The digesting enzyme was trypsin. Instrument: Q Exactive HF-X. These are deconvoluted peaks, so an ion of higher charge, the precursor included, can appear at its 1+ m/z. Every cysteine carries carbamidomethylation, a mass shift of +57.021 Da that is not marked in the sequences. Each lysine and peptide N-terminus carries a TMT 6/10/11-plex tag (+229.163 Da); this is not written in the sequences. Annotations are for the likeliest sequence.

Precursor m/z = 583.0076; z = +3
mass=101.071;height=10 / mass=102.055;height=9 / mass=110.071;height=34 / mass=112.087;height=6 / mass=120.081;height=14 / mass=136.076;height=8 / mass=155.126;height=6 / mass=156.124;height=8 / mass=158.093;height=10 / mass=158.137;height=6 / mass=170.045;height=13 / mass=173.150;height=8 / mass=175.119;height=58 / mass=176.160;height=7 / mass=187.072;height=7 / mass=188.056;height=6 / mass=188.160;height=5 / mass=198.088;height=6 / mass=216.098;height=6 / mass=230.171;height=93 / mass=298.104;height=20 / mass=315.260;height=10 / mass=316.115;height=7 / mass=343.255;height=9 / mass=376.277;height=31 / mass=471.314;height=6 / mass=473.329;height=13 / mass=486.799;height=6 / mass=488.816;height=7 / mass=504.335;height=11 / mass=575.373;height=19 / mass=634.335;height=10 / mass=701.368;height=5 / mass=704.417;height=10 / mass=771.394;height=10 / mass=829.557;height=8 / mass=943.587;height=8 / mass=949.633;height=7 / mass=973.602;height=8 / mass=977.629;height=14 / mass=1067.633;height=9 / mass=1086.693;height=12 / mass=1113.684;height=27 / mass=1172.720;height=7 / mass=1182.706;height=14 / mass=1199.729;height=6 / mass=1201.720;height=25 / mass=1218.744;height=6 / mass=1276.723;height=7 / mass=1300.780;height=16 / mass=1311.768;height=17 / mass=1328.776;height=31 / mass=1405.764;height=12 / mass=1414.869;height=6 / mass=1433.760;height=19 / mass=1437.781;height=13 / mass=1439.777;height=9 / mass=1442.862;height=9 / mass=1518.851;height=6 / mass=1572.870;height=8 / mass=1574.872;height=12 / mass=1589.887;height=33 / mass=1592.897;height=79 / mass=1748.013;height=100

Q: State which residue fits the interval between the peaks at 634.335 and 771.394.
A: Taking the difference yields 137.059, in agreement with histidine (H), residue mass 137.059.

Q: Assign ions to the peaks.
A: 175.12 (y1); 634.34 (y5); 771.39 (y6); 343.26 (b1); 829.56 (b3); 488.82 (b4++); 1113.68 (b5); 1328.78 (b7); 158.09 (y1-NH3); 1182.71 (b6-H2O); 315.26 (a1); 1300.78 (a7); 101.07 (Q immonium); 102.06 (E immonium); 110.07 (H immonium); 112.09 (R-NH3 immonium); 120.08 (F immonium); 230.17 (tag ion)

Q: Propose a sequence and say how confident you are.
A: IEKFHSQLMR
Match confidence: 0.99

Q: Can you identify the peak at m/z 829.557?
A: The signal at m/z 829.557 corresponds to b3, namely the first 3 residues (IEK), charge 1+.

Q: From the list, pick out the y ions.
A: y1, y5 and y6.